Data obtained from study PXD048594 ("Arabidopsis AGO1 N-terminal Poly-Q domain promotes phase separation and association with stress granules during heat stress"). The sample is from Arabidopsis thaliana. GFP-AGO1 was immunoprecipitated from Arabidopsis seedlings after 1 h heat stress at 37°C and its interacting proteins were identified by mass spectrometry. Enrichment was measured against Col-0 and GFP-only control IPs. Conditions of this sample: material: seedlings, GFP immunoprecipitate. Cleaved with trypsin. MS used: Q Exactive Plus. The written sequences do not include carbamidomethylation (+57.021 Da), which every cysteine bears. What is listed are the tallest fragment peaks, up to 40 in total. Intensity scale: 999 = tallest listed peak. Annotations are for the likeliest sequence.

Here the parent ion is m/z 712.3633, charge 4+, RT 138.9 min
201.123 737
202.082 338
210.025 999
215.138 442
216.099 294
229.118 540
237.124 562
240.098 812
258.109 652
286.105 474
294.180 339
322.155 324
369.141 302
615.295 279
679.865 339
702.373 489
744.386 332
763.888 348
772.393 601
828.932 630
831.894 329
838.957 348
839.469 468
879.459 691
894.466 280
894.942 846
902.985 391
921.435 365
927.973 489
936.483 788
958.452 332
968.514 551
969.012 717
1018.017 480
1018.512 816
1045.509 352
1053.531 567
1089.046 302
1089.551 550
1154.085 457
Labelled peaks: 294.180 = y2; 763.888 = y12-NH3^2; 772.393 = y12^2; 828.932 = y13^2; 879.459 = y14^2; 927.973 = y15-NH3^2; 936.483 = y15^2; 958.452 = b9-NH3; 1018.017 = y16^2; 1018.512 = y16^2+i; 1053.531 = y17^2; 1089.046 = y18^2; 1089.551 = y18^2+i
Candidates, best first:
* ALVEQEAAYNTLEEEHKQINELFK (0.90)
PTMs: none
Chemical formula: C126H196N32O43
Calculated monoisotopic mass: 2845.4134 Da
Error: +3.8 ppm
Matched intensity: 35%
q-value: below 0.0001